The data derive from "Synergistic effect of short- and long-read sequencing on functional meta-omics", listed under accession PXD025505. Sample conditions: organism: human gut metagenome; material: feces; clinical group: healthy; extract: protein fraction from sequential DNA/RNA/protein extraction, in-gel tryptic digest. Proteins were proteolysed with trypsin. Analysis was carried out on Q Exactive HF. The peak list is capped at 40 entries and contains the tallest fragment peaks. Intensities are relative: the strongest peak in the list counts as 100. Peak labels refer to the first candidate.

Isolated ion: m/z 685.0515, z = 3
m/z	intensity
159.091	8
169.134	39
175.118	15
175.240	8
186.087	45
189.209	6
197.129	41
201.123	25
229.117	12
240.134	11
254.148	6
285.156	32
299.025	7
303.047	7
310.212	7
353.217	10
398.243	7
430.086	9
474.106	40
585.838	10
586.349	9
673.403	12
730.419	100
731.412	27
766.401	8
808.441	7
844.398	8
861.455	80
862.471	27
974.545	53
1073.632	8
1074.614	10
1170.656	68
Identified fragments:
169.13,internal-VP-CO
175.12,y1
186.09,b2
197.13,internal-VP
201.12,internal-SI
285.16,b3
310.21,internal-IVP
398.24,b4
585.84,y11 2+
673.40,y6
730.42,y7
766.40,b8-H2O
861.46,y8
974.55,y9
1170.66,y11
Top hit: ANVLEGSIVPVLMGSNILAR - near certain
Modifications: none; Mass error: -3.6 ppm; Cleavages seen: 9 of 19; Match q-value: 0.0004; Observed mass: 2052.133 Da